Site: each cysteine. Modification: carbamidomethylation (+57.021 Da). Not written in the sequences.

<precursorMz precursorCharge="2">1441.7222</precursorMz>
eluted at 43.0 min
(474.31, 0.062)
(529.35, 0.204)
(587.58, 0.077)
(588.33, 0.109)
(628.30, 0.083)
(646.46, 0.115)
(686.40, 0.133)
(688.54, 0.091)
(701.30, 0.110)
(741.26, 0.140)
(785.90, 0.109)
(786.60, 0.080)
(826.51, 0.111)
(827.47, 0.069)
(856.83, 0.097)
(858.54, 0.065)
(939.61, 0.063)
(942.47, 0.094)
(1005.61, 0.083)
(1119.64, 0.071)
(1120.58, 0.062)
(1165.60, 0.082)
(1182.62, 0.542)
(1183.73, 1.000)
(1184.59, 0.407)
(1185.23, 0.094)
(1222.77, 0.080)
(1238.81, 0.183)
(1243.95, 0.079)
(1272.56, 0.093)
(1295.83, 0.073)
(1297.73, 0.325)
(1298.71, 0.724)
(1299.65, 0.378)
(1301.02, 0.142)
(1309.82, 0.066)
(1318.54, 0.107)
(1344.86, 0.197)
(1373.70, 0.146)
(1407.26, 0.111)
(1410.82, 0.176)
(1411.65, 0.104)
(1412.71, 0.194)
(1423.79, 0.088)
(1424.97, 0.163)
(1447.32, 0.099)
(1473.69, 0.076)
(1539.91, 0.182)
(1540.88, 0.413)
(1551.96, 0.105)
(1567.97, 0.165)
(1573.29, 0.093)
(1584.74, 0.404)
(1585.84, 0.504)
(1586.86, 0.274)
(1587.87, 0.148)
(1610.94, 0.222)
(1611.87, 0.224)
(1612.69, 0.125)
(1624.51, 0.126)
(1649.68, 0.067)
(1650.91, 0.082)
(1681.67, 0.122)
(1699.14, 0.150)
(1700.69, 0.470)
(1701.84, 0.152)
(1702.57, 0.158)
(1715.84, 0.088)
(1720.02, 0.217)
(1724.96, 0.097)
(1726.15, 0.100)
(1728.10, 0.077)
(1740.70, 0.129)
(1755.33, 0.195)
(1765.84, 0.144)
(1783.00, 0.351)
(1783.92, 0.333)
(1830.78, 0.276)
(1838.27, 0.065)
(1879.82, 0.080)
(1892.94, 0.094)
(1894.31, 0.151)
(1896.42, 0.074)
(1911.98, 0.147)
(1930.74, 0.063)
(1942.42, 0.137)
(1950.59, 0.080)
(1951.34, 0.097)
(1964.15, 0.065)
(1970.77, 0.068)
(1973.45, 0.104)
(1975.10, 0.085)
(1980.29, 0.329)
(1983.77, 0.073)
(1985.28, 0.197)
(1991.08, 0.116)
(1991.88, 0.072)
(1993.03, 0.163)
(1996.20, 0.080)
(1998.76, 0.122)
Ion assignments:
y_4: 474.31
y_5 +L: 587.58
y_6 +V: 686.40
y_10: 1182.62
y_11 +D: 1297.73
y_12 +I: 1410.82
y_13 +Q(deam): 1539.91
y_14 +A: 1610.94
y_16 +GD: 1783.00
b_6: 646.46
b_12: 1272.56
b_15 +AQ(deam)I: 1585.84
b_16 +D: 1700.69
y_10-NH3: 1165.60
y_16-NH3: 1765.84
y_18-H2O: 1991.08
b_5-H2O: 529.35
b_6-H2O: 628.30
b_15-H2O: 1567.97
y_17 or b_18: 1911.98
y_12 iso1: 1411.65
b_15 iso1: 1586.86
y_14 iso1: 1611.87
b_16 iso1: 1701.84
y_16 iso1: 1783.92
Assignment: AFQTVVLDPEGDAQ(deam)IDPNWVVLNQGR (0.85); AFQTVVLDPEGDAQIDPN(deam)WVVLNQGR (0.10)
The doubt is over which residue is modified.
Modifications: deamidation on Q14
Molecular formula: C128H196N34O42
Precursor error: +1.8 ppm
Bond coverage: 10 of 25
Source protein: Cartilage oligomeric matrix protein (COMP, P49747)
Residues: 533-558
Protein's organism: Homo sapiens
Observed mass: 2881.430 Da
Order not shown by the fragments: A1-V6, L7-E10, G11-D12, P17-V20, N23-R26

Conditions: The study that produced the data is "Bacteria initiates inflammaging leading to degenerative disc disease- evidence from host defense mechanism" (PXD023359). The sample was taken from Homo sapiens. Experimental condition: clinical group: herniated disc. Cleaved with trypsin. Instrument and fragmentation method: LTQ Orbitrap Velos, CID. MS2 resolution: low (0.5 m/z tolerance).